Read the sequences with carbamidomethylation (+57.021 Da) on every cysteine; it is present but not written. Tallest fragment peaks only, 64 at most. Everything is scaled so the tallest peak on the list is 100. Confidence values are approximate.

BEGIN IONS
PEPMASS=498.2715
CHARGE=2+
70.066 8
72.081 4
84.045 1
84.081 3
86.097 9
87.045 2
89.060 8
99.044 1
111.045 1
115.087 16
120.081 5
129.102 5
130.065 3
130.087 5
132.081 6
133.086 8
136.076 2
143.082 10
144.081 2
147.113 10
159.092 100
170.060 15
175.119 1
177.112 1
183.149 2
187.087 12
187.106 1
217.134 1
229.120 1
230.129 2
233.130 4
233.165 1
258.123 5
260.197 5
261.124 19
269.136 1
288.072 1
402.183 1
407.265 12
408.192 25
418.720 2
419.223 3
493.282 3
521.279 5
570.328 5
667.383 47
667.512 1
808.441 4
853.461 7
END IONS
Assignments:
y1 +K	147.113
y2 +L	260.197
y3 +F	407.265
y4 +Y	570.328
y5 +P	667.383
y6 +W	853.461
b2 +AA	143.082
y1-H2O	129.102
y1-NH3	130.087
y6-NH3(2+)	418.720
a2	115.087
AW-CO internal	230.129
PY-CO internal	233.130
AW internal	258.123
PY internal	261.124
PYF internal	408.192
PYFL internal	521.279
immonium P	70.066
immonium K-NH3	84.081
immonium L/I	86.097
immonium F	120.081
immonium Y	136.076
immonium W	159.092
Putative peptide: AAWPYFLK
Confidence: 0.99
Other possibilities: nothing close
Elemental formula: C52H70N10O10; Precursor error: +0.8 ppm; Intensity explained: 78%; Cleavages seen: 6 of 7; From protein: Peroxisomal hydratase-dehydrogenase-epimerase (BJF96_g2464, A0A2J8FHK8); Position in protein: 426-433; Organism: Verticillium dahliae; Stretches of unproven order: none

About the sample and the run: The biological source of the sample is Verticillium dahliae JR2. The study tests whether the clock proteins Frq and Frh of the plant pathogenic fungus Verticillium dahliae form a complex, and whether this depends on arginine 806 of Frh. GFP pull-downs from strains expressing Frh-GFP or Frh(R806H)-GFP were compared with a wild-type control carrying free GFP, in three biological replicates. Experimental condition: strain: JR2; material: mycelium; medium: simulated xylem medium; time: 2 days; extract: GFP pull-down eluate. Proteolysis was carried out with trypsin. Measurements were performed with Q Exactive HF as the instrument. Peaks come from MaxQuant's processed lists, in which most multiply charged fragments are given as 1+.